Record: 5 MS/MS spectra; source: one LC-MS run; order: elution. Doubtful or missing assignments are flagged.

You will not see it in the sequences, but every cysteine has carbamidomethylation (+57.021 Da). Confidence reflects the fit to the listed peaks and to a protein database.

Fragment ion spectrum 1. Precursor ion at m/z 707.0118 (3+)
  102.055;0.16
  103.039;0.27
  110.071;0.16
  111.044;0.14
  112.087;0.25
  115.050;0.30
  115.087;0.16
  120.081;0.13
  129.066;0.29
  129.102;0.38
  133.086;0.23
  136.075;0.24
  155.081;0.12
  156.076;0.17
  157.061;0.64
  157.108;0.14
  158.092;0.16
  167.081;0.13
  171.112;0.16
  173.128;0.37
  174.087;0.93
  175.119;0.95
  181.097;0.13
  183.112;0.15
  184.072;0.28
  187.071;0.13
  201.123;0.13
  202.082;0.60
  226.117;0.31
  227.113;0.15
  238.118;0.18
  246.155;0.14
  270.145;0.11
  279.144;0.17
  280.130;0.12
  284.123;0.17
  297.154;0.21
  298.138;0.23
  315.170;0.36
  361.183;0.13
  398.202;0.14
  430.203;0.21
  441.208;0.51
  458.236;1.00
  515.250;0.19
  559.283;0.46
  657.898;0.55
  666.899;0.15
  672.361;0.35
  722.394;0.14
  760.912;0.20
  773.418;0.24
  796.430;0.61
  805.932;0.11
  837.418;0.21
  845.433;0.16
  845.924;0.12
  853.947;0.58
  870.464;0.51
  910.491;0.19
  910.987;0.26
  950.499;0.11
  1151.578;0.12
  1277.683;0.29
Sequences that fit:
- NSLDASRPAGLS[+79.9663]PTLTPGER: moderate, 80%
- NSLDAS[+79.9663]RPAGLSPTLTPGER: very weak, 15%
The peaks do not settle the modification site.
Fragment assignments (best match):
  102.055;0.16 "imm(E)"
  103.039;0.27 "?"
  110.071;0.16 "?"
  111.044;0.14 "?"
  112.087;0.25 "imm(R-NH3)"
  115.050;0.30 "?"
  115.087;0.16 "?"
  120.081;0.13 "?"
  129.066;0.29 "internal AG"
  129.102;0.38 "?"
  133.086;0.23 "?"
  136.075;0.24 "?"
  155.081;0.12 "internal PG"
  156.076;0.17 "?"
  157.061;0.64 "?"
  157.108;0.14 "y1-H2O"
  158.092;0.16 "y1-NH3"
  167.081;0.13 "?"
  171.112;0.16 "internal GL"
  173.128;0.37 "internal SL-CO"
  174.087;0.93 "a2"
  175.119;0.95 "y1"
  181.097;0.13 "y3++"
  183.112;0.15 "internal SL-H2O"
  184.072;0.28 "b2-H2O"
  187.071;0.13 "internal DA"
  201.123;0.13 "internal SL"
  202.082;0.60 "b2"
  226.117;0.31 "internal PAG"
  227.113;0.15 "?"
  238.118;0.18 "?"
  246.155;0.14 "?"
  270.145;0.11 "?"
  279.144;0.17 "?"
  280.130;0.12 "?"
  284.123;0.17 "internal PGE"
  297.154;0.21 "b3-H2O"
  298.138;0.23 "b3-NH3"
  315.170;0.36 "b3"
  361.183;0.13 "y3"
  398.202;0.14 "?"
  430.203;0.21 "internal DASR"
  441.208;0.51 "y4-NH3"
  458.236;1.00 "y4"
  515.250;0.19 "?"
  559.283;0.46 "y5"
  657.898;0.55 "?"
  666.899;0.15 "?"
  672.361;0.35 "y6"
  722.394;0.14 "?"
  760.912;0.20 "y15-H3PO4++"
  773.418;0.24 "y7"
  796.430;0.61 "y16-H3PO4++"
  805.932;0.11 "?"
  837.418;0.21 "?"
  845.433;0.16 "y16++"
  845.924;0.12 "?"
  853.947;0.58 "y17-H3PO4++"
  870.464;0.51 "y8"
  910.491;0.19 "y18-H3PO4++"
  910.987;0.26 "y18-H3PO4++ iso1"
  950.499;0.11 "?"
  1151.578;0.12 "b12-H3PO4"
  1277.683;0.29 "y13-H3PO4"

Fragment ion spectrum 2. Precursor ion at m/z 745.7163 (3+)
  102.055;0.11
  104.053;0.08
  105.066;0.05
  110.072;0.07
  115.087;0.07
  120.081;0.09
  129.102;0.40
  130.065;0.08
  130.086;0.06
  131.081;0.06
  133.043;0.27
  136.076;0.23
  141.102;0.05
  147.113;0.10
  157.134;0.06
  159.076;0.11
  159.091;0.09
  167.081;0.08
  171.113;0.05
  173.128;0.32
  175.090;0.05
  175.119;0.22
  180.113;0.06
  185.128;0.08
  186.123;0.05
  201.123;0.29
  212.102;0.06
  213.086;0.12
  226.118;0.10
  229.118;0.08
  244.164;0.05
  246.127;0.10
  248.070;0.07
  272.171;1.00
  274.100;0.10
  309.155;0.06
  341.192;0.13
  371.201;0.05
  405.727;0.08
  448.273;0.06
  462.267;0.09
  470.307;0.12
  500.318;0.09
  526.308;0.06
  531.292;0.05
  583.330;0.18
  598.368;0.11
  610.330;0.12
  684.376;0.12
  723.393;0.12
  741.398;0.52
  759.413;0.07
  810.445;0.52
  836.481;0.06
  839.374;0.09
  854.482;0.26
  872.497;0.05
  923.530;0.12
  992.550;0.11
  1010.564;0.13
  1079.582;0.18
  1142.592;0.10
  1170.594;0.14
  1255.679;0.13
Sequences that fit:
- SLLRQPDISCILGTGGKS[+79.9663]PR: very strong, 99%
Fragment assignments:
  102.055;0.11 "?"
  104.053;0.08 "?"
  105.066;0.05 "?"
  110.072;0.07 "?"
  115.087;0.07 "?"
  120.081;0.09 "?"
  129.102;0.40 "?"
  130.065;0.08 "?"
  130.086;0.06 "?"
  131.081;0.06 "internal GT-CO"
  133.043;0.27 "imm(C(cam))"
  136.076;0.23 "?"
  141.102;0.05 "?"
  147.113;0.10 "?"
  157.134;0.06 "?"
  159.076;0.11 "internal GT"
  159.091;0.09 "?"
  167.081;0.08 "?"
  171.113;0.05 "internal LG"
  173.128;0.32 "a2"
  175.090;0.05 "?"
  175.119;0.22 "y1"
  180.113;0.06 "?"
  185.128;0.08 "?"
  186.123;0.05 "internal GK"
  201.123;0.29 "b2"
  212.102;0.06 "?"
  213.086;0.12 "internal PD"
  226.118;0.10 "internal QP"
  229.118;0.08 "internal DI"
  244.164;0.05 "?"
  246.127;0.10 "?"
  248.070;0.07 "internal SC"
  272.171;1.00 "y2"
  274.100;0.10 "?"
  309.155;0.06 "?"
  341.192;0.13 "y3-H3PO4"
  371.201;0.05 "y8-H3PO4++"
  405.727;0.08 "b7++"
  448.273;0.06 "?"
  462.267;0.09 "b8++"
  470.307;0.12 "b4"
  500.318;0.09 "?"
  526.308;0.06 "y5-H3PO4"
  531.292;0.05 "?"
  583.330;0.18 "y6-H3PO4"
  598.368;0.11 "b5"
  610.330;0.12 "?"
  684.376;0.12 "y7-H3PO4"
  723.393;0.12 "?"
  741.398;0.52 "y8-H3PO4"
  759.413;0.07 "?"
  810.445;0.52 "b7"
  836.481;0.06 "?"
  839.374;0.09 "y8"
  854.482;0.26 "y9-H3PO4"
  872.497;0.05 "?"
  923.530;0.12 "b8"
  992.550;0.11 "b9-H2O"
  1010.564;0.13 "b9"
  1079.582;0.18 "?"
  1142.592;0.10 "a10"
  1170.594;0.14 "b10"
  1255.679;0.13 "?"

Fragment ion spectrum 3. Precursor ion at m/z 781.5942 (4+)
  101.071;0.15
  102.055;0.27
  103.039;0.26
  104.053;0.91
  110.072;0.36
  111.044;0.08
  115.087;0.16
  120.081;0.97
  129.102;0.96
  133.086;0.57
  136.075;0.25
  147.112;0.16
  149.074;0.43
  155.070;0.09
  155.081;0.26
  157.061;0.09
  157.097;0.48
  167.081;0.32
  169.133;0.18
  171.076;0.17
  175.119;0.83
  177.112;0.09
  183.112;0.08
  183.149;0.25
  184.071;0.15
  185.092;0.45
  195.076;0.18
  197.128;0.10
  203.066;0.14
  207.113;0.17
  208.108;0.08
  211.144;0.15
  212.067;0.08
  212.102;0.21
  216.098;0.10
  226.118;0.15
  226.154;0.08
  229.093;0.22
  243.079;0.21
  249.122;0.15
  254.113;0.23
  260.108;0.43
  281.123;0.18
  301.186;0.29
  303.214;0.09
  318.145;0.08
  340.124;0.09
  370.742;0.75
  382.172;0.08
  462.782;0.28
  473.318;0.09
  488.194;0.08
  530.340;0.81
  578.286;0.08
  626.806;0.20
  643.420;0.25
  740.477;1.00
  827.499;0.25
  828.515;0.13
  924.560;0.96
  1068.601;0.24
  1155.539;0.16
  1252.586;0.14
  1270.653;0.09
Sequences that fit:
- MQNNSS[+79.9663]PSIS[+79.9663]PNTSFTSDGSPSPLGGIKR: very weak, 25%
- MQNNSSPSIS[+79.9663]PNTS[+79.9663]FTSDGSPSPLGGIKR: very weak, 10%
- MQNNSS[+79.9663]PSISPNTS[+79.9663]FTSDGSPSPLGGIKR: very weak, 5%
- MQNNSSPS[+79.9663]IS[+79.9663]PNTSFTSDGSPSPLGGIKR: very weak, 5%
The peaks do not settle the modification site.
Fragment assignments (best match):
  101.071;0.15 "imm(Q)"
  102.055;0.27 "?"
  103.039;0.26 "?"
  104.053;0.91 "imm(M)"
  110.072;0.36 "?"
  111.044;0.08 "?"
  115.087;0.16 "?"
  120.081;0.97 "imm(F)"
  129.102;0.96 "?"
  133.086;0.57 "?"
  136.075;0.25 "?"
  147.112;0.16 "?"
  149.074;0.43 "?"
  155.070;0.09 "?"
  155.081;0.26 "?"
  157.061;0.09 "?"
  157.097;0.48 "internal PS-CO"
  167.081;0.32 "internal PS-H2O"
  169.133;0.18 "?"
  171.076;0.17 "?"
  175.119;0.83 "y1"
  177.112;0.09 "?"
  183.112;0.08 "?"
  183.149;0.25 "internal PL-CO"
  184.071;0.15 "?"
  185.092;0.45 "internal PS"
  195.076;0.18 "?"
  197.128;0.10 "?"
  203.066;0.14 "internal SD"
  207.113;0.17 "?"
  208.108;0.08 "?"
  211.144;0.15 "internal PL"
  212.067;0.08 "?"
  212.102;0.21 "internal PN"
  216.098;0.10 "internal NT"
  226.118;0.15 "?"
  226.154;0.08 "?"
  229.093;0.22 "internal NN"
  243.079;0.21 "b2-NH3"
  249.122;0.15 "internal FT"
  254.113;0.23 "?"
  260.108;0.43 "b2"
  281.123;0.18 "?"
  301.186;0.29 "?"
  303.214;0.09 "y2"
  318.145;0.08 "?"
  340.124;0.09 "?"
  370.742;0.75 "y7++"
  382.172;0.08 "?"
  462.782;0.28 "y9++"
  473.318;0.09 "y4"
  488.194;0.08 "b4"
  530.340;0.81 "y5"
  578.286;0.08 "?"
  626.806;0.20 "?"
  643.420;0.25 "y6"
  740.477;1.00 "y7"
  827.499;0.25 "y8"
  828.515;0.13 "?"
  924.560;0.96 "y9"
  1068.601;0.24 "y11"
  1155.539;0.16 "?"
  1252.586;0.14 "?"
  1270.653;0.09 "y13"

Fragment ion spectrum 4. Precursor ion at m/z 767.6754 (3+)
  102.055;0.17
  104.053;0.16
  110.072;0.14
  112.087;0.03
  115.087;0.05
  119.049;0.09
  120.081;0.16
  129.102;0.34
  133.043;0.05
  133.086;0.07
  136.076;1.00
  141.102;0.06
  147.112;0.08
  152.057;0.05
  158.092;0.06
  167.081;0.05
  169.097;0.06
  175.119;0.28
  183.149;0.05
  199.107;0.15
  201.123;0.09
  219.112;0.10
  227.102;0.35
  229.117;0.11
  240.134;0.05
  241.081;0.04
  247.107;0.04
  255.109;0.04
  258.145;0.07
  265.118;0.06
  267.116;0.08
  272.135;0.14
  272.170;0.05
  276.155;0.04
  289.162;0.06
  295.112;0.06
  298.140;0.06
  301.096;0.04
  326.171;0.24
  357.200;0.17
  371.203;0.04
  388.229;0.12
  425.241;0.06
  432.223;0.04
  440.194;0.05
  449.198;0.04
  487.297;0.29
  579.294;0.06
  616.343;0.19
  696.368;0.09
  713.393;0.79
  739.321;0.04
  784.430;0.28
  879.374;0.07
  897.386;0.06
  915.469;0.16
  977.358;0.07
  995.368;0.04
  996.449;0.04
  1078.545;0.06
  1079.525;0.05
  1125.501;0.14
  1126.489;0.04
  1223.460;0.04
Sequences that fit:
- KAYS[+79.9663]FCGTVEYMAPEVVNR: strong, 95%
Fragment assignments:
  102.055;0.17 "imm(E)"
  104.053;0.16 "imm(M)"
  110.072;0.14 "?"
  112.087;0.03 "imm(R-NH3)"
  115.087;0.05 "?"
  119.049;0.09 "?"
  120.081;0.16 "imm(F)"
  129.102;0.34 "?"
  133.043;0.05 "imm(C(cam))"
  133.086;0.07 "?"
  136.076;1.00 "imm(Y)"
  141.102;0.06 "internal AP-CO"
  147.112;0.08 "?"
  152.057;0.05 "?"
  158.092;0.06 "y1-NH3"
  167.081;0.05 "?"
  169.097;0.06 "internal AP"
  175.119;0.28 "y1"
  183.149;0.05 "?"
  199.107;0.15 "internal PE-CO"
  201.123;0.09 "internal TV"
  219.112;0.10 "?"
  227.102;0.35 "internal PE"
  229.117;0.11 "internal VE"
  240.134;0.05 "internal GTV-H2O"
  241.081;0.04 "?"
  247.107;0.04 "?"
  255.109;0.04 "?"
  258.145;0.07 "internal GTV"
  265.118;0.06 "?"
  267.116;0.08 "internal YM-CO"
  272.135;0.14 "y2-NH3"
  272.170;0.05 "?"
  276.155;0.04 "?"
  289.162;0.06 "y2"
  295.112;0.06 "internal YM"
  298.140;0.06 "internal APE"
  301.096;0.04 "?"
  326.171;0.24 "internal PEV"
  357.200;0.17 "y6++"
  371.203;0.04 "y3-NH3"
  388.229;0.12 "y3"
  425.241;0.06 "internal PEVV"
  432.223;0.04 "b4-H3PO4"
  440.194;0.05 "?"
  449.198;0.04 "b8-H3PO4++"
  487.297;0.29 "y4"
  579.294;0.06 "b5-H3PO4"
  616.343;0.19 "y5"
  696.368;0.09 "y6-NH3"
  713.393;0.79 "y6"
  739.321;0.04 "b6-H3PO4"
  784.430;0.28 "y7"
  879.374;0.07 "?"
  897.386;0.06 "b8-H3PO4"
  915.469;0.16 "y8"
  977.358;0.07 "b8-H2O"
  995.368;0.04 "b8"
  996.449;0.04 "?"
  1078.545;0.06 "?"
  1079.525;0.05 "?"
  1125.501;0.14 "b10-H3PO4"
  1126.489;0.04 "?"
  1223.460;0.04 "?"

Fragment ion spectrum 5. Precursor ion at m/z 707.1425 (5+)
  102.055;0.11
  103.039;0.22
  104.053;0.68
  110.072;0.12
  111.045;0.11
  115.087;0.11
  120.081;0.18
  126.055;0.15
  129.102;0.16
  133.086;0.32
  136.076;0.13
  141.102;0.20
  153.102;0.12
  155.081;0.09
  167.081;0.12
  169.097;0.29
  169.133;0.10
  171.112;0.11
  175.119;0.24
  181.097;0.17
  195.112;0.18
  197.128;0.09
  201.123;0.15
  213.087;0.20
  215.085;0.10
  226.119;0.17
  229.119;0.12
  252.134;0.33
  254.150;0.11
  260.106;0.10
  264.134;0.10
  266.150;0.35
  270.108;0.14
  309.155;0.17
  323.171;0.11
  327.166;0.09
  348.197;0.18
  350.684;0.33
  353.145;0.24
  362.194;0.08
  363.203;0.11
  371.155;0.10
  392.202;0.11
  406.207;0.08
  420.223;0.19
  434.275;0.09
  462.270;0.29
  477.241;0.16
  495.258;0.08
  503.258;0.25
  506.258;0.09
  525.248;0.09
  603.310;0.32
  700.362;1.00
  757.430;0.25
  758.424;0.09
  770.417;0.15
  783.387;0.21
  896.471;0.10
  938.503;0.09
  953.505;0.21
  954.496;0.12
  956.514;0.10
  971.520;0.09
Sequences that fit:
- GAMPPAPVPAGTPAPPGPATMMPDGTLGLT[+79.9663]PPTTER: moderate, 80%
- GAMPPAPVPAGT[+79.9663]PAPPGPATMMPDGTLGLTPPTTER: very weak, 5%
The peaks do not settle the modification site.
Fragment assignments (best match):
  102.055;0.11 "imm(E)"
  103.039;0.22 "?"
  104.053;0.68 "imm(M)"
  110.072;0.12 "?"
  111.045;0.11 "?"
  115.087;0.11 "?"
  120.081;0.18 "?"
  126.055;0.15 "?"
  129.102;0.16 "?"
  133.086;0.32 "?"
  136.076;0.13 "?"
  141.102;0.20 "?"
  153.102;0.12 "?"
  155.081;0.09 "?"
  167.081;0.12 "?"
  169.097;0.29 "?"
  169.133;0.10 "?"
  171.112;0.11 "?"
  175.119;0.24 "y1"
  181.097;0.17 "?"
  195.112;0.18 "?"
  197.128;0.09 "?"
  201.123;0.15 "?"
  213.087;0.20 "?"
  215.085;0.10 "?"
  226.119;0.17 "internal PAG"
  229.119;0.12 "?"
  252.134;0.33 "internal PPG"
  254.150;0.11 "?"
  260.106;0.10 "b3"
  264.134;0.10 "?"
  266.150;0.35 "internal PPA"
  270.108;0.14 "internal PDG"
  309.155;0.17 "?"
  323.171;0.11 "internal APPG"
  327.166;0.09 "internal PAGT"
  348.197;0.18 "?"
  350.684;0.33 "y6++"
  353.145;0.24 "?"
  362.194;0.08 "?"
  363.203;0.11 "internal PPAP"
  371.155;0.10 "internal PDGT"
  392.202;0.11 "y7-H3PO4++"
  406.207;0.08 "?"
  420.223;0.19 "internal PAPPG"
  434.275;0.09 "?"
  462.270;0.29 "internal PPAPV"
  477.241;0.16 "?"
  495.258;0.08 "internal PAGTPA"
  503.258;0.25 "?"
  506.258;0.09 "y4"
  525.248;0.09 "b6"
  603.310;0.32 "y5"
  700.362;1.00 "y6"
  757.430;0.25 "?"
  758.424;0.09 "?"
  770.417;0.15 "?"
  783.387;0.21 "?"
  896.471;0.10 "?"
  938.503;0.09 "?"
  953.505;0.21 "y9-H3PO4"
  954.496;0.12 "?"
  956.514;0.10 "?"
  971.520;0.09 "?"

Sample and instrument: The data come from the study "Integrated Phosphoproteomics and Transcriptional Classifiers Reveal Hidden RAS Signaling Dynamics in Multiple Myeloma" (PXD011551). The sample was taken from Homo sapiens. The sample: health: multiple myeloma; strain: MM.1S; extract: phosphopeptide enrichment (Fe3+-IMAC). Protein cleavage by trypsin. Instrument: Q Exactive Plus; fragmentation: HCD.